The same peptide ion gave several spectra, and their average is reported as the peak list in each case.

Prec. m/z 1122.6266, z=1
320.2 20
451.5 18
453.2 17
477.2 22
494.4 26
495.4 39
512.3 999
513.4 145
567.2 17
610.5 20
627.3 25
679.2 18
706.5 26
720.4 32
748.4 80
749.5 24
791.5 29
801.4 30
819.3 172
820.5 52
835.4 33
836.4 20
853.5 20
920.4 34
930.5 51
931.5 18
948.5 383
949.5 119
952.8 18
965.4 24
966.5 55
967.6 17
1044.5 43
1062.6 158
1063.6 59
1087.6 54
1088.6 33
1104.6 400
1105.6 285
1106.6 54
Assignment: GIVLLDHAER
Estimated probability: 99%
Mods: none; Theoretical neutral mass: 1121.6193 Da; Backbone bonds with an ion: 4 of 9; Protein's organism: Escherichia coli; Stretches of unproven order: G1-L5, H7-A8
Ions assigned: [(512.3, "y4+"), (513.4, "y4+ M+1"), (627.3, "y5+"), (801.4, "b8-H2O+"), (819.3, "b8+"), (930.5, "b9-H2O+"), (948.5, "b9+"), (949.5, "b9+ M+1"), (1104.6, "precursor-H2O+")]

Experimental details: Taxon: Escherichia coli. Peptide fragmentation: CID. The fragment scans are low resolution (about ±0.5 m/z).